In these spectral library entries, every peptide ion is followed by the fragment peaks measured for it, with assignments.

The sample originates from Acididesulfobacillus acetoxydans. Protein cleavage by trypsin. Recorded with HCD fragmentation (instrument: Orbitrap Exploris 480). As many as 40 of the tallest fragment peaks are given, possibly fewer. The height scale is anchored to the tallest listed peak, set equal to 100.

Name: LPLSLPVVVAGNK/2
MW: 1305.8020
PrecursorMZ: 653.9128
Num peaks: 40
102.056 10
120.082 15
129.103 21 y1-H2O
159.093 11
169.062 9
173.092 8
175.120 16
183.150 34 a2
186.088 23
201.088 13
211.145 42 b2
257.126 18
280.167 10 internal-PLS-H2O
298.177 16 internal-PLS
389.217 15 y4
393.252 23 b4-H2O
411.262 18 b4
488.285 12 y5
496.360 10
506.338 9 b5-H2O
516.315 9
597.371 24 y12^2
644.413 17
671.310 15
720.398 15
752.432 16
752.931 17
783.476 100 y8
801.967 25
802.467 35
851.501 12
852.004 23
887.019 19
887.522 36
896.566 16 y9
904.588 9
983.594 41 y10
1007.581 10
1057.456 9
1096.679 27 y11
Conf.: 0.99

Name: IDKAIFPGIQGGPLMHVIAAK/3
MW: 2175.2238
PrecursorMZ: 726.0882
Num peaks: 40
101.072 23 Q immonium
104.054 11 M immonium
110.072 16 H immonium
120.081 14 F immonium
129.103 63 y1-H2O
136.076 13
147.114 15 y1
187.108 31
215.104 12
226.121 12
244.132 11 internal-DK
289.188 18 y3
396.227 15 internal-PGIQ
402.276 12 y4
410.242 17 b4-H2O
428.252 39 b4
490.295 17 y9^2
518.804 10 y10^2
541.339 23 b5
547.319 11 y11^2
602.339 13
602.833 26 y12-NH3^2
638.401 19 y6
688.406 34 b6
736.412 13 y15-NH3^2
744.926 100 y15^2
769.445 13 y7
818.460 52 y16^2
842.480 35 b8
880.792 15
881.127 28
881.774 11
955.574 22 b9
979.580 22 y9
980.566 12
1036.609 16 y10
1093.624 53 y11
1204.661 19 y12-NH3
1221.695 24 y12
1222.683 11
Conf.: 0.99

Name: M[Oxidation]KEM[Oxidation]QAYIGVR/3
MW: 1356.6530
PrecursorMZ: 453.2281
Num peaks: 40
101.072 23 Q immonium
110.072 45
129.103 100
136.077 56 Y immonium
147.114 12
158.093 9 y1-NH3
159.093 8
175.120 28 y1
186.125 10
187.146 11
230.152 9
235.120 15
285.127 8
331.211 46 y3
341.196 13
353.650 8
390.222 14
432.260 18
444.296 53 y4
448.232 9
510.769 11
530.261 17
532.344 9
544.780 10
547.297 12
551.325 8
589.860 11
592.251 10
598.362 11
599.322 27
607.359 72 y5
622.835 22
666.350 47
678.389 14
684.372 16
687.343 10
749.378 11
765.366 17
779.439 20
813.418 16
Conf.: 0.99

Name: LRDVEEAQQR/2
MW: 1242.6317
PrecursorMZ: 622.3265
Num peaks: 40
101.071 14 Q immonium
129.103 53
147.114 23
158.093 16 y1-NH3
175.119 60 y1
186.089 23
218.150 14
243.110 22
248.162 12
253.167 57 b2-NH3
270.193 17 b2
285.157 15
286.152 16 y2-NH3
288.205 19
368.194 13 b3-NH3
375.202 12
385.221 23 b3
476.202 15
502.278 53 y4
557.269 33 y9-NH3^2
565.783 13 y9^2
590.781 16
604.290 20
604.809 25
605.301 28
613.331 77 b5
613.818 89 parent-NH3^2
631.323 46 y5
742.378 71 b6
760.363 35 y6
813.413 38 b7
859.438 46 y7
913.479 15 a8
941.468 38 b8
958.473 38
974.457 100 y8
1025.583 12
1041.540 16 a9
1069.533 27 b9
1113.530 21 y9-NH3
Conf.: 0.99

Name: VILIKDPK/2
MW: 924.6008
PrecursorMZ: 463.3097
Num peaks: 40
110.072 9
112.087 5
120.082 5
129.103 37 y1-H2O
130.087 6 y1-NH3
147.113 21 y1
175.120 10
183.114 5
185.166 33 a2
213.160 17 b2
218.150 4
226.156 12 y2-H2O
228.136 16
232.142 5
237.125 6
244.135 6
244.167 100 y2
272.128 5
326.245 21 b3
349.199 5
357.216 11 internal-IKD
406.215 13
429.246 6
439.331 5 b4
454.252 7
470.300 24 internal-LIKD
482.286 11
483.288 13
487.291 5 y4
583.387 7
597.315 8
598.325 14
600.377 9 y5
643.365 6
664.446 6 b6-H2O
682.452 36 b6
697.383 12
713.459 33 y6
811.429 10
822.396 8
Conf.: 0.99